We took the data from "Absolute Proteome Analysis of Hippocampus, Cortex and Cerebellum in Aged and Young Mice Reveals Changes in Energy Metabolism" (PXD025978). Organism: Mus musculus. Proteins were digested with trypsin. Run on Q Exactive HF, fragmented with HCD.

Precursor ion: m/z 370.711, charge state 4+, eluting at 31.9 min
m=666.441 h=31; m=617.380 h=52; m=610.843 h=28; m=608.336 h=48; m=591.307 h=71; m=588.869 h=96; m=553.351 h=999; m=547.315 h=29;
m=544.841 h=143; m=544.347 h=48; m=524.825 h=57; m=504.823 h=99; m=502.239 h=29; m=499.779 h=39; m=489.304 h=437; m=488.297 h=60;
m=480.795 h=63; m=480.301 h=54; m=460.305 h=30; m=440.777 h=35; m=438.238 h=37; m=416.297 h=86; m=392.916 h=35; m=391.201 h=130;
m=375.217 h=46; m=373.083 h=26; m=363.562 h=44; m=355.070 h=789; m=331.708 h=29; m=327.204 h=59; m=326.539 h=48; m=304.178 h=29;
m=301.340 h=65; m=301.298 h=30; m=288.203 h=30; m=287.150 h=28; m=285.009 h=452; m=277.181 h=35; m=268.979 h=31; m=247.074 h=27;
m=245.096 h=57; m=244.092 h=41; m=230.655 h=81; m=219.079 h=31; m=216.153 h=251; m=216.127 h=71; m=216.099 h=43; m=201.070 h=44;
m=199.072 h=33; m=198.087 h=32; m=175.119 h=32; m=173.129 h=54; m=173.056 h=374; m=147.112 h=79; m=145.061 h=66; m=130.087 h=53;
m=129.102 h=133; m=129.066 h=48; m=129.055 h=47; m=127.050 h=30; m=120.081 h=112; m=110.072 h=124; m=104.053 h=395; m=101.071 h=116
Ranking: {"MDGAPSRVLHIRK": "99%"}
Matched intensity: 37% | Cleavages seen: 7 of 12 | Organism: Mus musculus | Measured neutral mass: 1478.815 Da | Order taken from the database: M1-D2, A4-P5, S6-V8, I11-R12
Fragment assignments: {"M immonium": 104.053, "H immonium": 110.072, "y1-18": 129.102, "y1-17": 130.087, "y1": 147.112, "a2": 219.079, "internal DGA": 244.092, "b2": 247.074, "y4^2+": 277.181, "y10^3+": 392.916, "y3": 416.297, "y8^2+": 504.823, "y9-18^2+": 544.347, "y9-17^2+": 544.841, "y4": 553.351, "y10^2+": 588.869, "y11^2+": 617.380, "y5": 666.441}